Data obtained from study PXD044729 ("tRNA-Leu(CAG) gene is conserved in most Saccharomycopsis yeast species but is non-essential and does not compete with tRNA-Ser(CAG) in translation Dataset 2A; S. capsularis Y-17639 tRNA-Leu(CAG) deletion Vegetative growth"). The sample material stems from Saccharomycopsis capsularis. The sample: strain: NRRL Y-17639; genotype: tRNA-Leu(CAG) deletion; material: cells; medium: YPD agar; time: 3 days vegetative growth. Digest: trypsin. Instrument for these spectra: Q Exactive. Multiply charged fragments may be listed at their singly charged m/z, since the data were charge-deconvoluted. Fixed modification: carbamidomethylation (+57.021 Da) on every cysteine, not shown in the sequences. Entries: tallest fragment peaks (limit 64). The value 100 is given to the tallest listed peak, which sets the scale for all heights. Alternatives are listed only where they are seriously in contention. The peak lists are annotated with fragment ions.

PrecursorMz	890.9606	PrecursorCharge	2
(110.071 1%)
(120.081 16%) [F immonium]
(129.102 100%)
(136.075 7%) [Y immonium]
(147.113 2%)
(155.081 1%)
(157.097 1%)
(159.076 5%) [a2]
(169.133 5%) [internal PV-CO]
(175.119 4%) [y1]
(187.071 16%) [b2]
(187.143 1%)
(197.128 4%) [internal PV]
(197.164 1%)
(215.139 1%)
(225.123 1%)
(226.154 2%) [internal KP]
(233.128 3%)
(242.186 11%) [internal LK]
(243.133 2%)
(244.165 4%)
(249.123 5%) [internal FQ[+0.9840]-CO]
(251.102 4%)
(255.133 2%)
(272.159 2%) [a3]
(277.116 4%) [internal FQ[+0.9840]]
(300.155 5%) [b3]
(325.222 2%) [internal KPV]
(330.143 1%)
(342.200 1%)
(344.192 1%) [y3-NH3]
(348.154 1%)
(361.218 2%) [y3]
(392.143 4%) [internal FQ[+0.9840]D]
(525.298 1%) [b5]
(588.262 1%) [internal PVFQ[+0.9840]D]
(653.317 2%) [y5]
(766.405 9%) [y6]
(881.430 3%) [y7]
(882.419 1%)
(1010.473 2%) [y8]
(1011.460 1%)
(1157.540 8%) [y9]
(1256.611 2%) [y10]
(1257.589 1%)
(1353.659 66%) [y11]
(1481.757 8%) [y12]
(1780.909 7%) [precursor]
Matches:
1. DALKPVFQ[+0.9840]DLYESVR (0.98)
Modified residues: deamidation on Q8 | Chemical formula: C81H125N19O26 | Share of listed intensity explained: 61% | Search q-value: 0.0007 | Source protein: Ketol-acid reductoisomerase, mitochondrial (DASC09_019000, A0AAV5QJB1) | Position in protein: 337-351 | Observed mass: 1779.907 Da | Order not fixed by the main ion series: D1-A2, Y11-E12, S13-V14